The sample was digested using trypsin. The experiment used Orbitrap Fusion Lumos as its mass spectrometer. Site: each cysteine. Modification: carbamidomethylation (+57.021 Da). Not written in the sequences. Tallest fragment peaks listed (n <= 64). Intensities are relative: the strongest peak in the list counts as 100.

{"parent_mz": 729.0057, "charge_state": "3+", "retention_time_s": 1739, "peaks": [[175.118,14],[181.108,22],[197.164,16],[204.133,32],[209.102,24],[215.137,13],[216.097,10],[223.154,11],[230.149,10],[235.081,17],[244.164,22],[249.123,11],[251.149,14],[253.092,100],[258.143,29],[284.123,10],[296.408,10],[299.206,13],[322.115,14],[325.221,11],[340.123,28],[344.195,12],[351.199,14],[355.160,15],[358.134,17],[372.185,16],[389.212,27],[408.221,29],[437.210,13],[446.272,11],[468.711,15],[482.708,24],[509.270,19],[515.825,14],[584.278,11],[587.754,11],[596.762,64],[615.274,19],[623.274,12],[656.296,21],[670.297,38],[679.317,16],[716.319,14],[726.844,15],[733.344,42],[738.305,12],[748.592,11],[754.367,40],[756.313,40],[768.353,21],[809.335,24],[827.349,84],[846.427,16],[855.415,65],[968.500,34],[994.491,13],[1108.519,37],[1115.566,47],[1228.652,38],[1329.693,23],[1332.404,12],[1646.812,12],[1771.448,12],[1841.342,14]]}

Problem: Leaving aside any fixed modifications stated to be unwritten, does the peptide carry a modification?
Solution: No, nothing to report.

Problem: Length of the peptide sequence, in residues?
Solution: Number of residues: 19.

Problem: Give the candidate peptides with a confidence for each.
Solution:
- HDSVTTDAHLDFITNENQK (prob. 99%)

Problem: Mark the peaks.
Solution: 181.11 -> internal AH-CO | 209.10 -> internal AH | 215.14 -> internal IT | 216.10 -> internal TN | 223.15 -> internal HL-CO | 235.08 -> b2-H2O | 251.15 -> internal HL | 253.09 -> b2 | 258.14 -> y2-NH3 | 322.12 -> b3-H2O | 340.12 -> b3 | 358.13 -> internal NEN | 372.19 -> y3-NH3 | 389.21 -> y3 | 437.21 -> internal DAHL | 482.71 -> b9(2+) | 587.75 -> b11-H2O(2+) | 596.76 -> b11(2+) | 615.27 -> y5-NH3 | 623.27 -> b6-H2O | 670.30 -> b12(2+) | 716.32 -> y6-NH3 | 726.84 -> b13(2+) | 733.34 -> y6 | 738.31 -> b7-H2O | 756.31 -> b7 | 768.35 -> b14-H2O(2+) | 809.34 -> b8-H2O | 827.35 -> b8 | 846.43 -> y7 | 1108.52 -> y9

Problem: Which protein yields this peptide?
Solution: DUF2520 domain-containing protein (Fjoh_2952, A5FFP1), residues 218 to 236.